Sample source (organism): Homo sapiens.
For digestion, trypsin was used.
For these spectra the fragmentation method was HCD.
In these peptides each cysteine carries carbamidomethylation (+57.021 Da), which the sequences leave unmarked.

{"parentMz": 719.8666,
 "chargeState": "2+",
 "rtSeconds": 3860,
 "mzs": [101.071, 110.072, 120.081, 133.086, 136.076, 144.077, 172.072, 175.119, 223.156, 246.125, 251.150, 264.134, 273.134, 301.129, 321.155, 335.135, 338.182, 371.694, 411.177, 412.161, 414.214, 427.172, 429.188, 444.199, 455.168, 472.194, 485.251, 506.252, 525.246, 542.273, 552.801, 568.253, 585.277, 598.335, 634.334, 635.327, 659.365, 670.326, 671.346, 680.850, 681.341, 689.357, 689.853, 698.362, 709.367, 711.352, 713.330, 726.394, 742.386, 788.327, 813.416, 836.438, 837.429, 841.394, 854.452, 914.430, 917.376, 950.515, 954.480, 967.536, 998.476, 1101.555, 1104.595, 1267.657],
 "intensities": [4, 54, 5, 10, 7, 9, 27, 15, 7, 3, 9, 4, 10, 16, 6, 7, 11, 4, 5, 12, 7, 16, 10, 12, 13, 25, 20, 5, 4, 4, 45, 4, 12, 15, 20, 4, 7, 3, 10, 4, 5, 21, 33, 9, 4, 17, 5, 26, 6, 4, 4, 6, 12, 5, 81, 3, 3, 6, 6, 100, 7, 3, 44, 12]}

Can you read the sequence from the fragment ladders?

At charge 2+, a precursor m/z of 719.8666 gives a neutral mass of 1437.719 Da.

Reading the y ions from the C-terminus, with water plus a proton (19.018) as the start:
y1 175.119: +156.101 = R
y2 338.182: +163.063 = Y
y3 485.251: +147.069 = F
y4 598.335: +113.084 = L/I
y5 726.394: +128.059 = Q
y6 854.452: +128.058 = Q
y7 967.536: +113.084 = L/I
y8 1104.595: +137.059 = H
y9 1267.657: +163.062 = Y
From: last y ion; to: whole peptide (MH+); difference: 171.07 = a gap that may be G + N (this step gives no order)

b series, read from the N-terminus, starting from a proton (1.007):
b ion 172.072: +171.065 = a gap that may be G + N (this step gives no order)
b ion 335.135: +163.063 = Y
b ion 472.194: +137.059 = H
b ion 585.277: +113.083 = L/I
b ion 713.330: +128.053 = Q
b ion 841.394: +128.064 = Q
b ion 954.480: +113.086 = L/I
b ion 1101.555: +147.075 = F
Delta (MH+ - H2O - last b): 319.16 = a gap that may be R + Y (this step gives no order)

Combined: <171.065>YHLQQLFYR. These steps give only the mass of each gap. L = Leu or Ile.

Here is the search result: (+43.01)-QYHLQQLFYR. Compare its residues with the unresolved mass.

171.065 Da is (+43.01)-Q, whose residues add up to 171.064.
The peptide's calculated mass is 1437.715 Da.

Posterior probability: 99%
Labelled peaks:
* 101.071 = immonium Q
* 110.072 = immonium H
* 120.081 = immonium F
* 136.076 = immonium Y
* 144.077 = a1
* 172.072 = b1
* 175.119 = y1
* 223.156 = int(HL-CO)
* 251.150 = int(HL)
* 273.134 = int(YH-CO)
* 301.129 = int(YH)
* 321.155 = y2-NH3
* 335.135 = b2
* 338.182 = y2
* 414.214 = int(YHL)
* 444.199 = a3
* 455.168 = b3-NH3
* 472.194 = b3
* 485.251 = y3
* 542.273 = b8-H2O++
* 552.801 = y8++
* 568.253 = b4-NH3
* 585.277 = b4
* 598.335 = y4
* 634.334 = y9++
* 709.367 = y5-NH3
* 711.352 = precursor-NH3++
* 713.330 = b5
* 726.394 = y5
* 837.429 = y6-NH3
* 841.394 = b6
* 854.452 = y6
* 950.515 = y7-NH3
* 954.480 = b7
* 967.536 = y7
* 1101.555 = b8
* 1104.595 = y8
* 1267.657 = y9